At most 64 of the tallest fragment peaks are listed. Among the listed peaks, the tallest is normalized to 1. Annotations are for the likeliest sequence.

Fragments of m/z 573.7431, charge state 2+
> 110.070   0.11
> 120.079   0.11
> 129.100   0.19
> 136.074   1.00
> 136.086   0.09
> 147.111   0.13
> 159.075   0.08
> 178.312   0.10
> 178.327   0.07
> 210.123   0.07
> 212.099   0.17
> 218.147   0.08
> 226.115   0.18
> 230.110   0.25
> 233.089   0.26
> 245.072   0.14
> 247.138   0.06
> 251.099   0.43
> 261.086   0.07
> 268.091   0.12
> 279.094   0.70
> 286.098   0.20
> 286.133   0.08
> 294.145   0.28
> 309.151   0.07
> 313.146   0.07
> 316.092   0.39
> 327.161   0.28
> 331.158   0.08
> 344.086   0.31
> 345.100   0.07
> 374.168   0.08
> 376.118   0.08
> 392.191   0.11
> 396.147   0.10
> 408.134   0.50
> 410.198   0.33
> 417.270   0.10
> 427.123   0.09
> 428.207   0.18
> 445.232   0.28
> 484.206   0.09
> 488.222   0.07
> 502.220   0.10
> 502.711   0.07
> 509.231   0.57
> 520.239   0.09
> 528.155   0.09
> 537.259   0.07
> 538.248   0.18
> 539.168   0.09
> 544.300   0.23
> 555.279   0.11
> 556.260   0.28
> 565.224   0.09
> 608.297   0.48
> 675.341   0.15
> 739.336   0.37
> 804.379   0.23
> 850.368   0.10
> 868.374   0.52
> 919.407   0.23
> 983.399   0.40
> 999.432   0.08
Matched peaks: 147.11 -> y1 +K, 294.15 -> y2 +M(ox), 509.23 -> y4 +SQ, 608.30 -> y5 +V, 739.34 -> y6 +M, 868.37 -> y7 +E, 983.40 -> y8 +D, 279.09 -> b2 +YD, 408.13 -> b3 +E, 539.17 -> b4 +M, 129.10 -> y1-H2O, 445.23 -> y4-CH4SO, 544.30 -> y5-CH4SO, 675.34 -> y6-CH4SO, 804.38 -> y7-CH4SO, 850.37 -> y7-H2O, 919.41 -> y8-CH4SO, 261.09 -> b2-H2O, 251.10 -> a2, 565.22 -> precursor-NH3++, 245.07 -> int. DE, 136.07 -> Imm-Y
Top candidate: YDEMVSQM(ox)K
Conf.: confident
Elemental formula: C47H75N11O18S2
Calculated monoisotopic mass: 1145.4733 Da
Intensity explained: 56%
Bonds covered: 7 of 8
Neutral mass: 1145.472 Da

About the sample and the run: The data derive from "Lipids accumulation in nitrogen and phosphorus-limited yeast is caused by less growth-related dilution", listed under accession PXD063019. Organisms in this study: Yarrowia lipolytica and Rhodotorula toruloides. Experimental condition: strain: IFO0880; material: cells; method: label-free data-dependent acquisition, Orbitrap Fusion Lumos. Cleavage enzyme: trypsin. Ions fragmented via HCD.